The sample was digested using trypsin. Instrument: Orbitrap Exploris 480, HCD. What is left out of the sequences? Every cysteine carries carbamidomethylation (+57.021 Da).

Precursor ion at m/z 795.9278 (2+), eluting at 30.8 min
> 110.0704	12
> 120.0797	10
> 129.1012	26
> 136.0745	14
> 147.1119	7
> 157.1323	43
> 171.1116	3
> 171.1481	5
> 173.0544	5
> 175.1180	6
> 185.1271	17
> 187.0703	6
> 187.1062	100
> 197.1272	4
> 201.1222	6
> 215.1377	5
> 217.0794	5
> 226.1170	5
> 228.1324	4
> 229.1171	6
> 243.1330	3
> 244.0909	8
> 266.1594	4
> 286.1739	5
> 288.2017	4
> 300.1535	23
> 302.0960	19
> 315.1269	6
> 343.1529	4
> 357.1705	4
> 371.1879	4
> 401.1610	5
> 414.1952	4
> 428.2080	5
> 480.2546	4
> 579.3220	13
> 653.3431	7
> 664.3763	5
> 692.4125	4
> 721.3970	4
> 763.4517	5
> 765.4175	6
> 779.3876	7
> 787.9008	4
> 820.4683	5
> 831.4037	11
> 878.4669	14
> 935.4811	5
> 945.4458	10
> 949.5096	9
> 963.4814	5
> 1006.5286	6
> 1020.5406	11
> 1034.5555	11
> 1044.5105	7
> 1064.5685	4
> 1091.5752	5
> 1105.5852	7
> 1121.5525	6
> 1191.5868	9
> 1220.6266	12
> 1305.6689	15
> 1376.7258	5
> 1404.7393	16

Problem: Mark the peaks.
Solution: 110.0704 = Imm-H, 157.1323 = a2+, 185.1271 = b2+, 187.0703 = DA internal, 187.1062 = y2+, 197.1272 = VP internal, 201.1222 = ID-CO internal, 228.1324 = AGV internal, 229.1171 = ID internal, 244.0909 = DAG internal, 266.1594 = HK internal, 286.1739 = y3+, 300.1535 = b3+, 371.1879 = b4+, 428.2080 = b5+, 480.2546 = HKVD internal, 653.3431 = b13++, 765.4175 = y7+, 935.4811 = a10+, 963.4814 = b10+, 1064.5685 = y10+, 1091.5752 = b11+, 1305.6689 = b13+, 1404.7393 = b14+

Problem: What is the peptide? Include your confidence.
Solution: AIDAGVDAIHKVDVPA
Conf.: near certain, 99%

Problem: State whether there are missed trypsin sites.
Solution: n = 1; after K11.

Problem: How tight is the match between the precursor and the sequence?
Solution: Error in ppm: -0.2 (calculated m/z 795.9279).